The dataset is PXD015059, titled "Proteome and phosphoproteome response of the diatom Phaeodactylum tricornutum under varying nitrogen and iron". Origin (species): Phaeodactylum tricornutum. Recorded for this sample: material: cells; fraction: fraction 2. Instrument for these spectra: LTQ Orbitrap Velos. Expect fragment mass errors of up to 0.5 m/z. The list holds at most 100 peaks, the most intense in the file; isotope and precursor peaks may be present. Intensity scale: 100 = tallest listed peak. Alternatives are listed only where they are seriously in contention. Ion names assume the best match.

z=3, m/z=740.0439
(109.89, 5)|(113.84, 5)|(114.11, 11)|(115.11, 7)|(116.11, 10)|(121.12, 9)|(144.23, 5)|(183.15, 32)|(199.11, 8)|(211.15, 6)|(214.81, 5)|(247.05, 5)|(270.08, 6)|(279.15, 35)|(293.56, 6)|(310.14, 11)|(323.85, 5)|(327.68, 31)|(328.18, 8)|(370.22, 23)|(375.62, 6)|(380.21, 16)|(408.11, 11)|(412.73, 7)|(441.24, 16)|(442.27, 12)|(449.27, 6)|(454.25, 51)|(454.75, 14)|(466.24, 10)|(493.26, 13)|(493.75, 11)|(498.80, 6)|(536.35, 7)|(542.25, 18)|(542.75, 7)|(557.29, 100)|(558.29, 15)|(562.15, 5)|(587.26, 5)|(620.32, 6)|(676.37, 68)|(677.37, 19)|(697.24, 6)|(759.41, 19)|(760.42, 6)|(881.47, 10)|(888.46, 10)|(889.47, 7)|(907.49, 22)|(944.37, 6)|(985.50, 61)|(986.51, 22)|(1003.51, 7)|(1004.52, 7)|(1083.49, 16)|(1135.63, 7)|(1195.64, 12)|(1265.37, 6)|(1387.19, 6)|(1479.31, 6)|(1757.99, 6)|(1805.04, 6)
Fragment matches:
- y4^2, 279.15
- y5^2, 327.68
- b4^2, 542.25
- y4, 557.29
- y4 M+1, 558.29
- b11-H3PO4^2, 1003.51
- y9, 1265.37
Sequence: (itraq8)-K(itraq8)SEEES(ph)WPRWVP (fairly high)
Mods: an iTRAQ 8-plex tag on the N-terminus, an iTRAQ 8-plex tag on K1 and phosphorylation on S6; Molecular formula: C84[13C]14H149N24[15N]2O30P; Calculated mass: 2217.1081 Da; Intensity explained: 23%; Cleavages seen: 4 of 11; Precursor neutral mass: 2217.110 Da